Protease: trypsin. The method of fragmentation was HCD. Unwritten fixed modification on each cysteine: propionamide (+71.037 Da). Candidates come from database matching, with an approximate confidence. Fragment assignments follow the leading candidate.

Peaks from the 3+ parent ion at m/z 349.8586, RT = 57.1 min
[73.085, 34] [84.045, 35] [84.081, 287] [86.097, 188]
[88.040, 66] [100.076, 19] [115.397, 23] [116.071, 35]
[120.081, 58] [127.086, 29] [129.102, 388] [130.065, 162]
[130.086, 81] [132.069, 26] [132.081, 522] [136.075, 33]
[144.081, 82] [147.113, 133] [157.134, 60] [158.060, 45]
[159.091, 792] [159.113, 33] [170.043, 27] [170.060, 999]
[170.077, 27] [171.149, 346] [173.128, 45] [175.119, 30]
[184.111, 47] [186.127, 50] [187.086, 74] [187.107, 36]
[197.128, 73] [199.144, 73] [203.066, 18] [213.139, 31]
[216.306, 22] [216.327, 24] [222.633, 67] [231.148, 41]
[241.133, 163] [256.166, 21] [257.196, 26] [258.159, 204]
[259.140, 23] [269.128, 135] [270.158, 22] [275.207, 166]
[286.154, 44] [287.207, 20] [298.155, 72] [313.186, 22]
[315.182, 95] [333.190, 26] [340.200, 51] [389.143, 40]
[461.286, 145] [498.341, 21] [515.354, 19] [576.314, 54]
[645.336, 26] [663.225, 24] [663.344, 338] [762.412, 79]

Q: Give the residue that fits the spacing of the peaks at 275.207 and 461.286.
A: The spacing of 186.079 matches tryptophan (W), whose residue mass is 186.079.

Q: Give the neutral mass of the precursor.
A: Multiplying (m/z − 1.00728) by 3 gives a neutral mass of 1046.554 Da.

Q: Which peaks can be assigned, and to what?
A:
147.11: y1 +K
275.21: y2 +K
461.29: y3 +W
231.15: y3 2+
576.31: y4 +D
663.34: y5 +S
762.41: y6 +V
286.15: b2 +WV
129.10: y1-H2O
130.09: y1-NH3
257.20: y2-H2O
222.63: y3-NH3 2+
645.34: y5-H2O
258.16: a2
389.14: int(SDW)
84.08: imm K-NH3
88.04: imm D
159.09: imm W

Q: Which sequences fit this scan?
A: WVVSDWKK [0.99]

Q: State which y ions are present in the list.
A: y1, y2, y3, y4, y5 and y6.

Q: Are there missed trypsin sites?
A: 1, namely after K7.